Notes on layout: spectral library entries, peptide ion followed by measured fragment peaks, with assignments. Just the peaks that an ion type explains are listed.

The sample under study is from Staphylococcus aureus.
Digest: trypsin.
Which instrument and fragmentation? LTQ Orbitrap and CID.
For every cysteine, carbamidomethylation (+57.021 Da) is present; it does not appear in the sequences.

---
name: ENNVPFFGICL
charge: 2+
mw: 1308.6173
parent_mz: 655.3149
peak_list:
  - {mz: 358.137, intensity: 85, ann: "b3"}
  - {mz: 457.205, intensity: 446, ann: "b4"}
  - {mz: 462.238, intensity: 74, ann: "y4"}
  - {mz: 609.307, intensity: 93, ann: "y5"}
  - {mz: 646.800, intensity: 88, ann: "precursor-NH3^2"}
  - {mz: 701.325, intensity: 68, ann: "b6"}
  - {mz: 848.395, intensity: 168, ann: "b7"}
  - {mz: 853.428, intensity: 1000, ann: "y7"}
  - {mz: 1018.495, intensity: 99, ann: "b9"}
Confidence in the match: confident

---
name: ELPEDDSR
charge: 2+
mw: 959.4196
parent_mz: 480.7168
peak_list:
  - {mz: 215.139, intensity: 36, ann: "a2"}
  - {mz: 225.123, intensity: 20, ann: "b2-H2O"}
  - {mz: 243.135, intensity: 35, ann: "b2"}
  - {mz: 262.151, intensity: 58, ann: "y2"}
  - {mz: 342.131, intensity: 22, ann: "int PED"}
  - {mz: 350.648, intensity: 20, ann: "y6-H2O^2"}
  - {mz: 359.654, intensity: 1000, ann: "y6^2"}
  - {mz: 377.178, intensity: 35, ann: "y3"}
  - {mz: 457.157, intensity: 34, ann: "int PEDD"}
  - {mz: 471.712, intensity: 511, ann: "precursor-H2O^2"}
  - {mz: 492.205, intensity: 47, ann: "y4"}
  - {mz: 699.285, intensity: 26, ann: "b6"}
  - {mz: 718.300, intensity: 289, ann: "y6"}
Confidence in the match: fairly confident